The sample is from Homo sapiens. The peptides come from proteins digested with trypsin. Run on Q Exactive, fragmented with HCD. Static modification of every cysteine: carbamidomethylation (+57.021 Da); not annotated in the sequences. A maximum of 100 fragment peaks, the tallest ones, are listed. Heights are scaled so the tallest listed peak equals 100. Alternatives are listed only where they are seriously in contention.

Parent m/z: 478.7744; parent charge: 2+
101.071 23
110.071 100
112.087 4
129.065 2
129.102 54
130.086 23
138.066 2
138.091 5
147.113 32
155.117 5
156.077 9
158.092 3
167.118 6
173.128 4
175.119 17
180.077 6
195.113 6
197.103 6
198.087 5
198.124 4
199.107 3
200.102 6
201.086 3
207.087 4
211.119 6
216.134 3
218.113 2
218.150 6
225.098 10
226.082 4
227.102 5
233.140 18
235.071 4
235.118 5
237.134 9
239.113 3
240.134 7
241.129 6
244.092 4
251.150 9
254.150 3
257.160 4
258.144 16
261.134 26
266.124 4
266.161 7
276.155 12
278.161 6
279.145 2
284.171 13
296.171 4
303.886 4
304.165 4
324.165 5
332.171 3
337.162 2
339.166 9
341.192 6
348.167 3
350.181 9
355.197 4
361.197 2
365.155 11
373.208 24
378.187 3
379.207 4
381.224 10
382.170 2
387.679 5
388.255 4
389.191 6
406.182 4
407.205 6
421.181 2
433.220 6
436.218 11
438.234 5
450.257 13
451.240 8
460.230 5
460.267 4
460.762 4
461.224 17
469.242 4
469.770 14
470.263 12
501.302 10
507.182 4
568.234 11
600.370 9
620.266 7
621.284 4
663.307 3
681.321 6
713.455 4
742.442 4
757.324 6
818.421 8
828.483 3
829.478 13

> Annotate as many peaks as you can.
129.102 = y1-H2O, 147.113 = y1, 373.208 = y3, 101.071 = a1, 130.086 = y1-NH3, 258.144 = y2-H2O, 469.770 = precursor-H2O^2, 470.263 = precursor-NH3^2, 276.155 = y2, 501.302 = y4, 600.370 = y5, 339.166 = b3-H2O, 438.234 = b4-H2O, 244.092 = b2, 713.455 = y6, 226.082 = b2-H2O, 355.197 = y3-H2O, 828.483 = y7

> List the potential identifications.
1) QDIVKPEK (very strong, 99%)

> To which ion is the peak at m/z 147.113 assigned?
Assignment for m/z 147.113: y1, i.e. the last residue (K), charge 1+.